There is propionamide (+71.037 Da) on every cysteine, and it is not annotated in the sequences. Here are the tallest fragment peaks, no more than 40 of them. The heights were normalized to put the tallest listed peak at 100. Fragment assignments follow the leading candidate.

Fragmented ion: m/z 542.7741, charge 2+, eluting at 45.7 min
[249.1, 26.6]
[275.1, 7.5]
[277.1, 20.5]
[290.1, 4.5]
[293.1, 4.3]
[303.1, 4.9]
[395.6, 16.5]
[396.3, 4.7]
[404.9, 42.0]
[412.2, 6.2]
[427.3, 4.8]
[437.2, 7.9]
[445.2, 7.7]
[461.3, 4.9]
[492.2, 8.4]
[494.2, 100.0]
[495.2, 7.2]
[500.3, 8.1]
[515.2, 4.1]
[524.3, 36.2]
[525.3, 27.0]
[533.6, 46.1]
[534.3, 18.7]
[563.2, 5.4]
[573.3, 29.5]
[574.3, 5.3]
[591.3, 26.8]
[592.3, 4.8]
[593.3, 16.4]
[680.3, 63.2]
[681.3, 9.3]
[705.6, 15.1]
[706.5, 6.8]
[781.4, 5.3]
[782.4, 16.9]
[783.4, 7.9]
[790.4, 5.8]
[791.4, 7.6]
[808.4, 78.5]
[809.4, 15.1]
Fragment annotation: 494.2: y4; 808.4: y7; 680.3: y6; 533.6: p-H2O^2; 404.9: y7^2; 573.3: b5-H2O; 591.3: b5; 249.1: a2; 277.1: b2; 395.6: y7-H2O^2; 593.3: y5; 809.4: y7 isotope; 681.3: y6 isotope; 492.2: b4; 437.2: y3; 791.4: y7-NH3; 495.2: y4 isotope; 790.4: y7-H2O; 461.3: y8^2; 592.3: b5 isotope; 290.1: y2
Candidate sequences:
#1 YLQSVGFDR (99%)
PTMs: none | Share of listed intensity explained: 73% | Backbone bonds with an ion: 7 of 8 | Protein match: Peptidase, U32 family (CD630_07030, Q189P9) | Precursor neutral mass: 1083.534 Da | Order not shown by the fragments: D8-R9

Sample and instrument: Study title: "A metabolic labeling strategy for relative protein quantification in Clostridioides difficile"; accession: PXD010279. The sample was obtained from Clostridioides difficile 630. Sample conditions: strain: 630Δerm; material: cells; extract: cytosolic protein fraction; medium: brain heart infusion (BHI) complex medium; time: late exponential phase; internal standard: 15N-labelled cells grown on 15N-CDCM. For digestion, trypsin was used. Mass spectrometer: LTQ Orbitrap Velos. Fragmentation method: CID. Fragment masses are of low resolution, good to about 0.5 m/z.